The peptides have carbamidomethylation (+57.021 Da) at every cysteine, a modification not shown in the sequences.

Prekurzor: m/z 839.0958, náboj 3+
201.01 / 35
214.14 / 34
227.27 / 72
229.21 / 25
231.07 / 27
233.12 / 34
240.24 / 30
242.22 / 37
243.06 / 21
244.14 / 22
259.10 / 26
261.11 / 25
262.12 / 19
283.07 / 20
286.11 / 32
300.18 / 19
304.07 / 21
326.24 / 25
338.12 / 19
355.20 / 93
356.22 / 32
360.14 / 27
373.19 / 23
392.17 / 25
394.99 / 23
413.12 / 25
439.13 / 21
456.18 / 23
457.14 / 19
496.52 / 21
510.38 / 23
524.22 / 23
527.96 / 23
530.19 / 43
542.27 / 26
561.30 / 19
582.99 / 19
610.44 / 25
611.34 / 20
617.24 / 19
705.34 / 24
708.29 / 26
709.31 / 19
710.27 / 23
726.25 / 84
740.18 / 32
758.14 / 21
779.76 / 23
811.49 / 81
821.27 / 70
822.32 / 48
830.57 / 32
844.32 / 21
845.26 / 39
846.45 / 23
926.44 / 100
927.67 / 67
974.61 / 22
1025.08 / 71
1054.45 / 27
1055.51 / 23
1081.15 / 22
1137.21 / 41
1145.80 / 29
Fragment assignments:
304.07  y2
530.19  y4
926.44  y8
1054.45  y9
527.96  y9²⁺
779.76  y13²⁺
845.26  y14²⁺
1081.15  y18²⁺
227.27  b2
355.20  b3
338.12  b3-NH3
356.22  b3 isotope
1055.51  y9 isotope
Leading candidate: LIQLTEEMMDQEKPAIDLLER (near certain, 99%)
Modified residues: none
Elemental formula: C108H183N27O37S2
Monoisotopic mass: 2514.2710 Da
Error: -2.1 ppm
Matched intensity: 26%
Bonds covered: 8 of 20
Species: Bacillus subtilis
Observed mass: 2514.266 Da
Residues the ladder does not order: L4-E7, M9-E12, P14-D17, E20-R21

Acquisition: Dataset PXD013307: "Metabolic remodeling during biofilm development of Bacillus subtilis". The sample derives from Bacillus subtilis subsp. subtilis NCIB 3610 = ATCC 6051 = DSM 10. Experimental condition: strain: NCIB 3610; material: pellicle biofilm cells; time: 28 h. The enzyme used for digestion was trypsin. Precursors were fragmented using HCD. MS2 resolution: low (0.5 m/z tolerance).